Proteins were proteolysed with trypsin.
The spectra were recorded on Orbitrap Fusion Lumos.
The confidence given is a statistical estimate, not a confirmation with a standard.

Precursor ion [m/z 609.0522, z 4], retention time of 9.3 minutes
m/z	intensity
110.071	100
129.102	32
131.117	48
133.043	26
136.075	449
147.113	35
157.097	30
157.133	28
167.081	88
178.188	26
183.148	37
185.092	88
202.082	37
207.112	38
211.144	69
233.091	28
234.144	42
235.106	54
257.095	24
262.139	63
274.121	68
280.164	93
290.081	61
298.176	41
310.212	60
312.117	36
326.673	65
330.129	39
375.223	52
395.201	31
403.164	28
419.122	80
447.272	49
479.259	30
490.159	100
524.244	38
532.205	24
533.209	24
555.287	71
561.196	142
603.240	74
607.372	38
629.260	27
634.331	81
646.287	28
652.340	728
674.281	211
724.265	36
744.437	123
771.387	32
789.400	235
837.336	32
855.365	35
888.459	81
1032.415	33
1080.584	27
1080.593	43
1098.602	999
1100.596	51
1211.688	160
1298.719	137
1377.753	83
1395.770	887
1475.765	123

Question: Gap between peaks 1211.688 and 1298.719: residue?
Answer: Observed 87.031, residue mass 87.032, matched to serine (S).

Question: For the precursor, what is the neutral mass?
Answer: It is 2432.180 Da, since (m/z − 1.00728) × 4 gives that value.

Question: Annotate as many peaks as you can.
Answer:
ion	m/z
y1 +K	147.113
y2 +S	234.144
y5 +PSH	555.287
y6 +P	652.340
y6²⁺	326.673
y7 +H	789.400
y7²⁺	395.201
y8 +V	888.459
y10 +PL	1098.602
y11 +L	1211.688
y12 +S	1298.719
y13 +P	1395.770
b2 +IC(+57.02)	274.121
b3 +E	403.164
b4 +E	532.205
b5 +A	603.240
b6 +A	674.281
b7 +Y	837.336
y1-H2O	129.102
y6-H2O	634.331
y7-H2O	771.387
y10-H2O	1080.593
y13-H2O	1377.753
a6	646.287
internal PS-CO	157.097
internal PS-H2O	167.081
internal LP-CO	183.148
internal PS	185.092
internal SN	202.082
internal AY-CO	207.112
internal LP	211.144
internal AY	235.106
internal PSL-H2O	280.164
internal C(+57.02)E	290.081
internal PSL	298.176
internal PLV	310.212
internal EEA-H2O	312.117
internal EEA	330.129
internal C(+57.02)EE	419.122
internal PLVH	447.272
internal C(+57.02)EEA	490.159
immonium H	110.071
immonium C(cam)	133.043
immonium Y	136.075

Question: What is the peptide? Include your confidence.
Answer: IC(+57.02)EEAAYSNPSLPLVHPPSHSK [high]

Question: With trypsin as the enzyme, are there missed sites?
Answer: Count: 0.

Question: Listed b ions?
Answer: b2, b3, b4, b5, b6 and b7.

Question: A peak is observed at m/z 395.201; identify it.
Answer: That peak, m/z 395.201, is y7²⁺: the last 7 residues (HPPSHSK), charge 2+.